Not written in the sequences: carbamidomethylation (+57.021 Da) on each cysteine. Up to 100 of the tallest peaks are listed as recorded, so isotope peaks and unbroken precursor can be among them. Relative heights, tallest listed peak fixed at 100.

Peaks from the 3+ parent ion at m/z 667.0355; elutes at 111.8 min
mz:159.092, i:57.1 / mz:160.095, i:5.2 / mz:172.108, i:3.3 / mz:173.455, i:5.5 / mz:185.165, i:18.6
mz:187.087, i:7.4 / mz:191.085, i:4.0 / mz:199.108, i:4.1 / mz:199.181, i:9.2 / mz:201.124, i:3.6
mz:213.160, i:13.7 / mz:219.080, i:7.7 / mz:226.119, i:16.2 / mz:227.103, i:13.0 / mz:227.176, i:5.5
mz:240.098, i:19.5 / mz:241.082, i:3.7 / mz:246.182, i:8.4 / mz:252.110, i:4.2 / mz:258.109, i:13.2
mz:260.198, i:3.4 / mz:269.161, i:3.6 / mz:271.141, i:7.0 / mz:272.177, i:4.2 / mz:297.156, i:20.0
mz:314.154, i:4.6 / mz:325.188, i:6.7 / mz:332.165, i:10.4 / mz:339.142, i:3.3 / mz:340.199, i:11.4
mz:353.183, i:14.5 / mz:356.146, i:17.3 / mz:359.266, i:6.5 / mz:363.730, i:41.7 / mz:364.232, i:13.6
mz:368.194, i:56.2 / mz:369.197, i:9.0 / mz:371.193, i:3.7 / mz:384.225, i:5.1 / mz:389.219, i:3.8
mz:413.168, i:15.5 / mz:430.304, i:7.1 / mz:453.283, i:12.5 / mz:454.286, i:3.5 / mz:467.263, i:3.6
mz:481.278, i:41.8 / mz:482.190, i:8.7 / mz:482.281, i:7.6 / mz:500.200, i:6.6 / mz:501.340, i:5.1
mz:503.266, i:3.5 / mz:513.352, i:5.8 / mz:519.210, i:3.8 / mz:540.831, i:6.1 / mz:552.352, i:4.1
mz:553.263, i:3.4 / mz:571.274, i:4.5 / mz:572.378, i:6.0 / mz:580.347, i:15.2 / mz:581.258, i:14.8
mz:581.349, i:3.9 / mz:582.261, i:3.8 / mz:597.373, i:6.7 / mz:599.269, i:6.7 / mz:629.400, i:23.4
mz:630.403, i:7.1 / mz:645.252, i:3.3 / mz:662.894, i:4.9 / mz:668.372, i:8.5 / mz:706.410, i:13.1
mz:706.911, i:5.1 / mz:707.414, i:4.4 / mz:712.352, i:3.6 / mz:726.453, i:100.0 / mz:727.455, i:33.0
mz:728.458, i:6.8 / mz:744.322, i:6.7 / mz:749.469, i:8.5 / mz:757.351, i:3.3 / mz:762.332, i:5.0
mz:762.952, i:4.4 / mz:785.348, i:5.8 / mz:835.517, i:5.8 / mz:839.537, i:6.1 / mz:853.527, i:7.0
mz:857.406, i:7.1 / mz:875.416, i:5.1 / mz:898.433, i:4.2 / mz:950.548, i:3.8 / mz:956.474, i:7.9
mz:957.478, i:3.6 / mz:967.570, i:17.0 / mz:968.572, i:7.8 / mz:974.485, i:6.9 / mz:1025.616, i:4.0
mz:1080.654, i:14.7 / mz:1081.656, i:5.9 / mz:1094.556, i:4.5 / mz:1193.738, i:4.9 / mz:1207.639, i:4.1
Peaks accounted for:
* 246.182 = y2 +VK
* 359.266 = y3 +I
* 430.304 = y4 +A
* 501.340 = y5 +A
* 572.378 = y6 +A
* 629.400 = y7 +G
* 726.453 = y8 +P
* 363.730 = y8++
* 839.537 = y9 +L
* 1025.616 = y10 +W
* 213.160 = b2 +LV
* 875.416 = b8
* 974.485 = b9 +V
* 857.406 = b8-H2O
* 956.474 = b9-H2O
* 185.165 = a2
* 226.119 = internal PGA
* 271.141 = internal GAAA
* 297.156 = internal PGAA
* 356.146 = internal PEE
* 368.194 = internal PGAAA
* 413.168 = internal PEEG
* 481.278 = internal PGAAAI
* 500.200 = internal PEEGS
* 519.210 = internal YPEE
* 599.269 = internal PEEGSV
* 159.092 = imm. W
* 160.095 = imm. W iso1
* 364.232 = y8++ iso1
* 369.197 = internal PGAAA iso1
* 482.281 = internal PGAAAI iso1
* 630.403 = y7 iso1
* 727.455 = y8 iso1
* 728.458 = y8 iso2
* 957.478 = b9-H2O iso1
Proposed sequence: LVYPEEGSVWLPGAAAIVK
Estimated confidence: very high, 99%
Next best: n/a
Elemental formula: C95H147N21O26 | Precursor error: +1.0 ppm | Share of listed intensity explained: 58% | Bonds covered: 11 of 18 | Protein match: ABC transporter, solute-binding protein (HMPREF0397_0709, D5RBX4) | Organism: Fusobacterium nucleatum | Order not fixed by the main ion series: L1-V2, Y3-S8, V18-K19

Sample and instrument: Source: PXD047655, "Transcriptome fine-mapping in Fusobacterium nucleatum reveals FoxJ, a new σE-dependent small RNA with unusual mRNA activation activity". The sample is from Fusobacterium nucleatum subsp. nucleatum ATCC 23726. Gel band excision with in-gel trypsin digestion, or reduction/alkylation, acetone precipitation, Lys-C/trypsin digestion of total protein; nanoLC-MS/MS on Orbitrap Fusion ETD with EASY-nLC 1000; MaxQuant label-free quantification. Experimental condition: strain: ATCC 23726; material: cells; genome: NZ_CP028109.1. The enzyme used for digestion was trypsin. Measured on Orbitrap Fusion (HCD).